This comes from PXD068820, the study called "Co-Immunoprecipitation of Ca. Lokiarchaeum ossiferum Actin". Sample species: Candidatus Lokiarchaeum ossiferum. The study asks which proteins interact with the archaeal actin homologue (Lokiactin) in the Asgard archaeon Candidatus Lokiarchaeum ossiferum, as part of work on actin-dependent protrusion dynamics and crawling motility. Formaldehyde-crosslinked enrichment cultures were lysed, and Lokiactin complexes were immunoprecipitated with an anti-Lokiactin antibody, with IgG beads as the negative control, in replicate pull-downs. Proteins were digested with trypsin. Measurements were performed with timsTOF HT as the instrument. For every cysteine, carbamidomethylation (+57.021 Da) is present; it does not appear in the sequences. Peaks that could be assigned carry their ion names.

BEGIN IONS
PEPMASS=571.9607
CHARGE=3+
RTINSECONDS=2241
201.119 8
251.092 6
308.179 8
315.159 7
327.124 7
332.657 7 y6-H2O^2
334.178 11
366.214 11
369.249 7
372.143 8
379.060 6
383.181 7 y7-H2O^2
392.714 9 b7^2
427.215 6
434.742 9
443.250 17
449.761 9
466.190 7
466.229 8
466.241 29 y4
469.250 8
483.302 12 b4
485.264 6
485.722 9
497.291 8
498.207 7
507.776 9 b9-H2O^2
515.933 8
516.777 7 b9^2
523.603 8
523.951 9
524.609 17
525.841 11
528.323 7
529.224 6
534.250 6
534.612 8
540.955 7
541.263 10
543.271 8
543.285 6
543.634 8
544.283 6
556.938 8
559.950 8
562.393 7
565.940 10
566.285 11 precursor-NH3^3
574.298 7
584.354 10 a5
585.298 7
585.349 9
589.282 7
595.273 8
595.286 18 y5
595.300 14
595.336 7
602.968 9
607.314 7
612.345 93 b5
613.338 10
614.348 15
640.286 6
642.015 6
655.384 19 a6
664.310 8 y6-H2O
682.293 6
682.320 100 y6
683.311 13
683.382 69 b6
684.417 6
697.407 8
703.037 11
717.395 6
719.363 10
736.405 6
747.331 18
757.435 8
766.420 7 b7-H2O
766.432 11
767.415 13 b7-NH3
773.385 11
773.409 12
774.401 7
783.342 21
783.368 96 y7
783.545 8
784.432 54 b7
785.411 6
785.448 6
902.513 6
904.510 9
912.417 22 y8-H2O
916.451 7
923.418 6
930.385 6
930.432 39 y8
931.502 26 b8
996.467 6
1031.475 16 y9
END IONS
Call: RLVNEATFTSESGFR, probability 99%
PTMs: none
Molecular formula: C74H116N22O25
Theoretical neutral mass: 1712.8482 Da
Precursor error: +7.0 ppm
Matched intensity: 51%
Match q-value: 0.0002
Species: Candidatus Lokiarchaeum
Measured neutral mass: 1712.860 Da
Order taken from the database: R1-N4, S12-R15